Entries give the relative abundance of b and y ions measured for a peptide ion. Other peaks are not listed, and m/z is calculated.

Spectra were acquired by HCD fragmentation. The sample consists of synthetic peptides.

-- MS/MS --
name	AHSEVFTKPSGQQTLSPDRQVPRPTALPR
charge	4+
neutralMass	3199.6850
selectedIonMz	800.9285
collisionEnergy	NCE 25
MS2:
{175.12, 72} = y1
{209.10, 890} = b2
{296.14, 256} = b3
{425.18, 270} = b4
{430.93, 320} = y11 3+
{524.25, 430} = b5
{645.89, 67} = y11 2+
{671.31, 185} = b6
{767.75, 999} = y21 3+
{772.36, 172} = b7
{810.45, 297} = y22 3+
{844.13, 353} = y23 3+
{849.77, 48} = b23 3+
{893.16, 688} = y24 3+
{900.46, 181} = b8
{926.18, 339} = y25 3+
{969.19, 207} = y26 3+
{998.20, 583} = y27 3+

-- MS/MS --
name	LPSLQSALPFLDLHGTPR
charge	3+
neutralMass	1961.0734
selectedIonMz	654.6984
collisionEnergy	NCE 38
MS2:
{175.12, 193} = y1
{211.14, 527} = b2
{272.17, 112} = y2
{284.15, 373} = y5 2+
{298.18, 425} = b3
{340.70, 154} = y6 2+
{373.22, 94} = y3
{398.21, 93} = y7 2+
{411.26, 76} = b4
{430.24, 446} = y4
{454.75, 84} = y8 2+
{528.29, 88} = y9 2+
{567.30, 519} = y5
{576.81, 559} = y10 2+
{680.38, 396} = y6
{697.39, 201} = b7
{795.41, 487} = y7
{810.47, 201} = b8
{908.49, 377} = y8
{1055.56, 117} = y9
{1152.62, 999} = y10
{1265.70, 73} = y11

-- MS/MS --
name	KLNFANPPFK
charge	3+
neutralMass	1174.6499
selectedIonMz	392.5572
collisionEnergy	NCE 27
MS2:
{147.11, 100} = y1
{242.19, 28} = b2
{244.65, 362} = y4 2+
{287.67, 23} = b5 2+
{294.18, 100} = y2
{356.23, 247} = b3
{391.23, 450} = y3
{393.22, 11} = b7 2+
{488.29, 999} = y4
{503.30, 745} = b4
{574.33, 321} = b5
{602.33, 283} = y5
{673.37, 32} = y6
{688.38, 93} = b6